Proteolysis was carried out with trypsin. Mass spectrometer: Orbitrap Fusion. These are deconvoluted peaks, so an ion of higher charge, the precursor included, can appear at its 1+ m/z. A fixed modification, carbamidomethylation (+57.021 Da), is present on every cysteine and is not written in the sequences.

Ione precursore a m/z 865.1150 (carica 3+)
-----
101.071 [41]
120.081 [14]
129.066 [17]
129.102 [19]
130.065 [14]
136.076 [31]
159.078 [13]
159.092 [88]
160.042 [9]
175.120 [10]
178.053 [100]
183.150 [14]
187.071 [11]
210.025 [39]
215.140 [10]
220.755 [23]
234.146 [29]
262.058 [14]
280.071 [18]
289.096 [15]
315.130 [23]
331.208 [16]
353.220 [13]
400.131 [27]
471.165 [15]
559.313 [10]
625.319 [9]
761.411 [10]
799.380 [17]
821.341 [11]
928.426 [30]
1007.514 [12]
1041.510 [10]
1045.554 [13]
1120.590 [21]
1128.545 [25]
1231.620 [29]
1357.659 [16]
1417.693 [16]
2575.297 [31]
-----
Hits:
1) QCQALGRPILVGTASIESSEYVSK (probable)
Mods: only the fixed ones
Chemical formula: C111H185N31O38S
Monoisotopic mass: 2592.3218 Da
Intensity explained: 36%
Bond coverage: 8 of 23
Order not fixed by the main ion series: Q1-C2, Q3-V11, G12-A14, E20-V22, S23-K24
Annotated peaks: 101.071 = a1 | 136.076 = imm(Y) | 928.426 = y8 | 234.146 = y2 | 400.131 = b3-NH3 | 1128.545 = y10 | 1120.590 = b10-NH3 | 129.102 = y1-H2O | 799.380 = y7 | 1357.659 = y13 | 289.096 = b2 | 471.165 = b4-NH3 | 1007.514 = b9-NH3 | 1041.510 = y9 | 625.319 = y5